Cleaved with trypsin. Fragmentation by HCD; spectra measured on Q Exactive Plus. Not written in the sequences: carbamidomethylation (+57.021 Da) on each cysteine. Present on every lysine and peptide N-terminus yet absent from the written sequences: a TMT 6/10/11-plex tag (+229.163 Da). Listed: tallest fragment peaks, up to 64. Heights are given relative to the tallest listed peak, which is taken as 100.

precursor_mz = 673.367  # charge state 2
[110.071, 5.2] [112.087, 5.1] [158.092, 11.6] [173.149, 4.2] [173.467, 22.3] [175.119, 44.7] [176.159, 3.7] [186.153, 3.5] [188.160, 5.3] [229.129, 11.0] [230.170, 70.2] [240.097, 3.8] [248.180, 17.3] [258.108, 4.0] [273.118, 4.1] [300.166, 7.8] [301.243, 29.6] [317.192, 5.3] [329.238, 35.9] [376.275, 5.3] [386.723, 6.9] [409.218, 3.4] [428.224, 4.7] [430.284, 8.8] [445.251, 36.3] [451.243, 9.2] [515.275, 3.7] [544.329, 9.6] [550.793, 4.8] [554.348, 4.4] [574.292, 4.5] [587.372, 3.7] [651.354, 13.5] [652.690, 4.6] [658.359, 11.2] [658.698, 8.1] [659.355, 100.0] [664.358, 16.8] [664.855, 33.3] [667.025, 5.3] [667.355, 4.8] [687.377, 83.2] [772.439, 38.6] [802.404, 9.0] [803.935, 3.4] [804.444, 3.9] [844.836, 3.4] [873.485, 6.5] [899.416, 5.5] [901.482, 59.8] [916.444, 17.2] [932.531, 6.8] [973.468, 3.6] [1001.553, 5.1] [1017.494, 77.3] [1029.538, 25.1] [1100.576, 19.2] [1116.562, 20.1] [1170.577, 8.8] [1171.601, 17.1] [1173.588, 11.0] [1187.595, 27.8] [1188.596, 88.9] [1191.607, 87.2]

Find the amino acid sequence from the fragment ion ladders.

For precursor m/z 673.367 and charge 2+: neutral mass 1344.719 Da.

y series, C-terminal end first, starting from the mass of water plus a proton (19.018):
y1 175.119: +156.101 = R
y3 317.192: +142.073 = maybe A + A
y4 445.251: +128.059 = Q
y5 574.292: +129.041 = E
y6 687.377: +113.085 = L/I
y7 802.404: +115.027 = D
y8 916.444: +114.040 = N
y9 1017.494: +101.050 = T
The gap from the last y ion to the whole peptide (MH+) is 328.23, which corresponds to V with the terminal +229.16

b ladder, read from the N-terminal end, beginning with a proton (1.007):
b1 329.238: +328.231 = V with the terminal +229.16
b2 430.284: +101.046 = T
b3 544.329: +114.045 = N
b4 659.355: +115.026 = D
b5 772.439: +113.084 = L/I
b6 901.482: +129.043 = E
b7 1029.538: +128.056 = Q
b8 1100.576: +71.038 = A
(MH+ - H2O) less the final b ion: 227.14 = maybe A + R, or L/I + N, or Q + V; order not shown

Between the cleavages of b 1100.576 and y 175.119, by the precursor mass: 71.04 = A

The peptide VTNDLEQAAR is the match, with a theoretical mass of 1344.720 Da. The mass differences alone cannot distinguish L from I.

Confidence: 99%
Annotation: 112.087 imm(R-NH3), 158.092 y1-NH3, 175.119 y1, 229.129 y2-NH3, 230.170 tag ion, 240.097 internal-EQ-H2O, 258.108 internal-EQ, 300.166 y3-NH3, 301.243 a1, 317.192 y3, 329.238 b1, 428.224 y4-NH3, 430.284 b2, 445.251 y4, 544.329 b3, 574.292 y5, 659.355 b4, 664.358 p-H2O²⁺, 664.855 p-NH3²⁺, 687.377 y6, 772.439 b5, 802.404 y7, 873.485 a6, 899.416 y8-NH3, 901.482 b6, 916.444 y8, 1017.494 y9, 1029.538 b7, 1100.576 b8